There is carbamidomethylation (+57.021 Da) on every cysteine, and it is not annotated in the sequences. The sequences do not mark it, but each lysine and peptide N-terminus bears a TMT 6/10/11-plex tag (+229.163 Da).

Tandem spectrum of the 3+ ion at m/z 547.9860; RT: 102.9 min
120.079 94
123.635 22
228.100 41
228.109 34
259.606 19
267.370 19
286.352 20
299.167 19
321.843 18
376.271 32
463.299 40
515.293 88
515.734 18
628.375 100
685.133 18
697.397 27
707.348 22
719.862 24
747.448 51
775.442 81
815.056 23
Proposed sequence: IGDLFVASFSK (prob. 0.99)
Calculated mass: 1640.9543 Da
Bonds covered: 6 of 10
Protein: Rho guanine nucleotide exchange factor 10-like protein (Arhgef10l, A2AWP8)
Position in protein: 391-401
Order not shown by the fragments: I1-D3, V6-A7, S8-F9
Peaks accounted for:
628.375  b4
120.079  immonium F
515.293  b3
775.442  b5
747.448  a5
463.299  y2
376.271  y1
697.397  y4

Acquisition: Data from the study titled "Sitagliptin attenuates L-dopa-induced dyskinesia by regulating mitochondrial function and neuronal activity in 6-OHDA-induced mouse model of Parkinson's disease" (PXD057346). Biological source: Mus musculus. Conditions of this sample: run type: fraction series; material: striatum; mixed conditions: vehicle + L-dopa and sitagliptin + L-dopa; fraction: fraction 05. enzyme=trypsin. Spectra were acquired by HCD fragmentation; the instrument was Orbitrap Exploris 240.